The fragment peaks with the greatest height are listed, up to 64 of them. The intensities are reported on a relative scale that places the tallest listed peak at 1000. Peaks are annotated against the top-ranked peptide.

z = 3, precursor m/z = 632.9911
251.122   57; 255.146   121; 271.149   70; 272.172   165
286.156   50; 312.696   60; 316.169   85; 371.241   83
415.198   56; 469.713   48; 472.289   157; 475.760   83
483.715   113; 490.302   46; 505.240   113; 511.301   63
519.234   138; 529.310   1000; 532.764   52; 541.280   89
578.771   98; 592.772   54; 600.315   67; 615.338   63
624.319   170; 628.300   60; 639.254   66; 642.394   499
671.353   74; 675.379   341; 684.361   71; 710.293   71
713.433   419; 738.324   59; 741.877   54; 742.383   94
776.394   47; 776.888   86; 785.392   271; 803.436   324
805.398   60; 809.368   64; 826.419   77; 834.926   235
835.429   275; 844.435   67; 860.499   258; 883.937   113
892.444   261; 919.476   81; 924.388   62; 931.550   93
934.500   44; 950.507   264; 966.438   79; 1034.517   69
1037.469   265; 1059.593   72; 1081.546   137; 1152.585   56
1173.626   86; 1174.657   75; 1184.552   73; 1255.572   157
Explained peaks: y2 272.172, y3 371.241, y4 472.289, y5 529.310, y6 642.394, y7 713.433, y8 860.499, y9 931.550, y10 1059.593, y11 1173.626, y13++ 684.361, y14++ 741.877, y15++ 785.392, y16++ 834.926, y17++ 892.444, b9 966.438, b9++ 483.715, b10 1037.469, b10++ 519.234, b11++ 592.772, b12 1255.572, y2-NH3 255.146, y5-H2O 511.301, y6-H2O++ 312.696, y15-H2O++ 776.394, y15-NH3++ 776.888, y16-NH3++ 826.419, y17-NH3++ 883.937, y14++ 13C 742.383, y16++ 13C 835.429
Suggested sequence: LDVSDGHNQAFALGTVPR (99%)
Modified residues: none
Intensity explained: 63%
Bonds covered: 15 of 17
Protein: PEGA domain-containing protein (MXAN_5743, Q1D0E3)
Species: Myxococcus xanthus
Precursor neutral mass: 1895.951 Da
Stretches of unproven order: G6-H7, P17-R18

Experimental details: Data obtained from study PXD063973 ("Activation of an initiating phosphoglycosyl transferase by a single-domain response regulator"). The sample was taken from Myxococcus xanthus DK 1622. Sample conditions: strain: DK1622 background; material: cells. The digesting enzyme was trypsin. Mass spectrometer Orbitrap Exploris 480, fragmentation HCD.